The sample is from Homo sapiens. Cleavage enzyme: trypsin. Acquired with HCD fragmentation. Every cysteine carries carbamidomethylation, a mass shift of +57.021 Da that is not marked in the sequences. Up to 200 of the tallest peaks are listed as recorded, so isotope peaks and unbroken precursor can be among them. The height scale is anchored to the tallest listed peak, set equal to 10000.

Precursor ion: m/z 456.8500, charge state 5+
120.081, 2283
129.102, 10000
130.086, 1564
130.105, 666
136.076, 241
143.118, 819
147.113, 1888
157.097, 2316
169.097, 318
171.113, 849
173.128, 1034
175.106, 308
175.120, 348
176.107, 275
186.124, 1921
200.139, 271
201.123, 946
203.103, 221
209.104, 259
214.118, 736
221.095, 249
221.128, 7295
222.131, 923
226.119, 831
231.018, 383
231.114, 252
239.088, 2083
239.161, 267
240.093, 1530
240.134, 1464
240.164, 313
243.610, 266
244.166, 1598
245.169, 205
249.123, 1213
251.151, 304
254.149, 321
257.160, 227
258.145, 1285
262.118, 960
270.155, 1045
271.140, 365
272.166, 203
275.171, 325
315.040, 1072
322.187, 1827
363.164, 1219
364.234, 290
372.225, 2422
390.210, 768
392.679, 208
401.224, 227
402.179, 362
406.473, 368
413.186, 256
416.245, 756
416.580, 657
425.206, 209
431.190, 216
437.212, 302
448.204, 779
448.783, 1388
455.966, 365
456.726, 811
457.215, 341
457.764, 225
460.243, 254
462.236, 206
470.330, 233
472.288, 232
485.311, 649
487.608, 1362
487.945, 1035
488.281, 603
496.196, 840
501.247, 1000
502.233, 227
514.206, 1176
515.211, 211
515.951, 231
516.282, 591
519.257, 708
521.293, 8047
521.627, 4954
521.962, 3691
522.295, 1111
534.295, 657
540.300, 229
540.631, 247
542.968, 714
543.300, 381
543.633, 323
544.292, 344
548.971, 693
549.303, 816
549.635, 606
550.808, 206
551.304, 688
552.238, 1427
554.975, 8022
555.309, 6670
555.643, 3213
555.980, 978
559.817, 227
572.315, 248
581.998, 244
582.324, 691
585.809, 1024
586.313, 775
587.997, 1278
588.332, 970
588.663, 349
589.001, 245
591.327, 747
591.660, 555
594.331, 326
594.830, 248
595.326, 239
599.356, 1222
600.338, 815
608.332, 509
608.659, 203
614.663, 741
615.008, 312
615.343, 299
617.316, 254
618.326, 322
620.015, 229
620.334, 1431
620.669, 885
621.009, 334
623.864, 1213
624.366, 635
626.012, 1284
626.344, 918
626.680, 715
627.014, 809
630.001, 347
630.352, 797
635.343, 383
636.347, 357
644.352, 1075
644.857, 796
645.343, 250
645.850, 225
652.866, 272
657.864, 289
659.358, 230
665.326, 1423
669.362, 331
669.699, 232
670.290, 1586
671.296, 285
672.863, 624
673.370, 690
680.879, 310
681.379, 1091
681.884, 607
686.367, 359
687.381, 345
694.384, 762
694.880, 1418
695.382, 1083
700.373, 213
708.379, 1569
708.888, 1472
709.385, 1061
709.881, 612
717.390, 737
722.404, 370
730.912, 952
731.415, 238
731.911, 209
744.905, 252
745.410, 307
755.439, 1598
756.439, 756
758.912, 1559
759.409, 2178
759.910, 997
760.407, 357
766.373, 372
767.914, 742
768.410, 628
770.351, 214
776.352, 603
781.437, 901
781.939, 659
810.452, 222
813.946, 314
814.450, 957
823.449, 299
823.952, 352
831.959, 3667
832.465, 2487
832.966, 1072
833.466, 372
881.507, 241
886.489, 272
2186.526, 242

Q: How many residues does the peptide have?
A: 20 amino acid residues.

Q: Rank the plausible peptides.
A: GVTFNVTTVDTKRRTETVQK, probability 99%

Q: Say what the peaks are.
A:
  129.102 a2
  521.293 y13^3
  554.975 y14^3
  221.128 int. TF-CO
  555.309 y14^3 13C
  521.627 y13^3 13C
  521.962 y13^3 13C2
  831.959 y14^2
  555.643 y14^3 13C2
  832.465 y14^2 13C
  157.097 b2
  120.081 immonium F
  186.124 int. NV-CO
  147.113 y1
  130.086 y1-NH3
  240.134 b3-H2O
  487.608 y12^3
  258.145 b3
  626.012 y16^3
  587.997 y15^3
  363.164 int. TFN
  249.123 int. TF
  623.864 y10^2
  522.295 y13^3 13C3
  681.379 y11^2
  832.966 y14^2 13C2
  487.945 y12^3 13C
  173.128 int. VT-CO
  501.247 b5-H2O
  555.980 y14^3 13C3
  588.332 y15^3 13C
  262.118 int. FN
  730.912 y12^2
  201.123 int. VT
  222.131 int. TF-CO 13C
  626.344 y16^3 13C
  781.437 y13^2
  627.014 y16^3 13C3
  416.245 y10^3
  214.118 int. NV
  626.680 y16^3 13C2
  519.257 b5
  673.370 y11-NH3^2 13C
  130.105 a2 13C
  781.939 y13^2 13C
  416.580 y10^3 13C
  624.366 y10^2 13C
  672.863 y11-NH3^2
  681.884 y11^2 13C
  488.281 y12^3 13C2
  543.300 int. RRTE
  833.466 y14^2 13C3
  722.404 y12-NH3^2
  823.952 y14-NH3^2 13C
  588.663 y15^3 13C2
  669.362 b18^3
  275.171 y2
  618.326 b6
  175.106 int. TT-CO
  823.449 y14-NH3^2
  231.114 int. TF-H2O
  589.001 y15^3 13C3
  731.415 y12^2 13C
  669.699 b18^3 13C
  257.160 y2-H2O
  502.233 b5-NH3
  203.103 int. TT
  731.911 y12^2 13C2
  462.236 int. VTFN